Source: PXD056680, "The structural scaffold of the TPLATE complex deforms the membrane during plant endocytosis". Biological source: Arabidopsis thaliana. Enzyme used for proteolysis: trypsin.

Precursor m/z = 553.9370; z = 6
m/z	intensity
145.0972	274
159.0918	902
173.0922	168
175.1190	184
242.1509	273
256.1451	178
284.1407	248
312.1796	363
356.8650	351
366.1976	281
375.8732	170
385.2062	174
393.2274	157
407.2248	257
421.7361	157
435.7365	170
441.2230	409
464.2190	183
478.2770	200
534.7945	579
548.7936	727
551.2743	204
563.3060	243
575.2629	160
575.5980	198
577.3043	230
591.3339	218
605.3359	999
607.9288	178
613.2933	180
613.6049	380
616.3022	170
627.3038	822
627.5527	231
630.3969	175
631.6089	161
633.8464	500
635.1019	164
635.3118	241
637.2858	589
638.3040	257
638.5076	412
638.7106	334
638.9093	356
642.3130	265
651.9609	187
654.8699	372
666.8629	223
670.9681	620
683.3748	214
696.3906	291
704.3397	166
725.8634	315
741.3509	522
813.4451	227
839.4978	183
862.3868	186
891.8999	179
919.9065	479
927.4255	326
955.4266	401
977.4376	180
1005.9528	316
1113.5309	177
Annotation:
mz,ion
175.1190,y1 +R
312.1796,y2 +H
441.2230,y3 +E
627.3038,y4 +W
741.3509,y5 +N
927.4255,y6 +W
464.2190,y6(2+)
1113.5309,y8 +SV
862.3868,y13(2+)
575.2629,y13(3+)
919.9065,y14(2+) +D
613.6049,y14(3+)
955.4266,y15(2+) +A
637.2858,y15(3+)
1005.9528,y16(2+) +T
670.9681,y16(3+)
242.1509,b2 +IQ
478.2770,b4 +VH
813.4451,b7 +PTH
407.2248,b7(2+)
548.7936,b9(2+) +PW
366.1976,b9(3+)
605.3359,b10(2+) +L
654.8699,b11(2+) +V
696.3906,b12-H2O(2+)
145.0972,TA-CO internal
173.0922,TA internal
256.1451,PW-CO internal
284.1407,PW internal
159.0918,imm. W
575.5980,y13(3+) 13C
Ranking:
1. IQVHPTHPWLVTADDSDH(+57.02)VSVWNWEHR (toss-up)
2. IQVHPTHPWLVTADD(+57.02)SDHVSVWNWEHR (long shot)
3. IQVHPTHPWLVTADDSD(+57.02)HVSVWNWEHR (long shot)